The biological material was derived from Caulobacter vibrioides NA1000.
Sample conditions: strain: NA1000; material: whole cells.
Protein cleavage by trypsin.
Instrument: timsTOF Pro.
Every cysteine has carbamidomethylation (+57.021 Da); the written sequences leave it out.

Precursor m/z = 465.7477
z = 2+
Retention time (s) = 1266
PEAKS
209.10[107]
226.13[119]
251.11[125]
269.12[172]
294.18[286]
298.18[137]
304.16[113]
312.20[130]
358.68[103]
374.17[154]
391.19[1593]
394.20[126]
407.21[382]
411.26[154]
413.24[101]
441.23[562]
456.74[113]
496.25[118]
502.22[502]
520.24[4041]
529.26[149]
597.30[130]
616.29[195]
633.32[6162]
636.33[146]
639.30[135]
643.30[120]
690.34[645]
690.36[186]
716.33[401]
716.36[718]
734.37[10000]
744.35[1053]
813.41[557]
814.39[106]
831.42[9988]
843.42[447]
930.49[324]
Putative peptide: VPTLESER (0.99)
Elemental formula: C39H67N11O15
Calculated mass: 929.4818 Da
Precursor mass error: -1.0 ppm
Bond coverage: 6 of 7
Protein: histidine kinase (CCNA_03675, A0A0H3CCT3)
Location: 145-152
Protein's organism: Caulobacter vibrioides
Neutral mass: 929.481 Da
Order not fixed by the main ion series: E7-R8
What each peak is: b3+ = 298.18; y2+ = 304.16; y6-H2O++ = 358.68; y3-NH3+ = 374.17; y3+ = 391.19; y7-H2O++ = 407.21; b4+ = 411.26; internal-PTLE = 441.23; prec-H2O++ = 456.74; y4+ = 520.24; y5-NH3+ = 616.29; y5+ = 633.32; y6-H2O+ = 716.36; y6+ = 734.37; y7-H2O+ = 813.41; y7-NH3+ = 814.39; y7+ = 831.42; prec+ = 930.49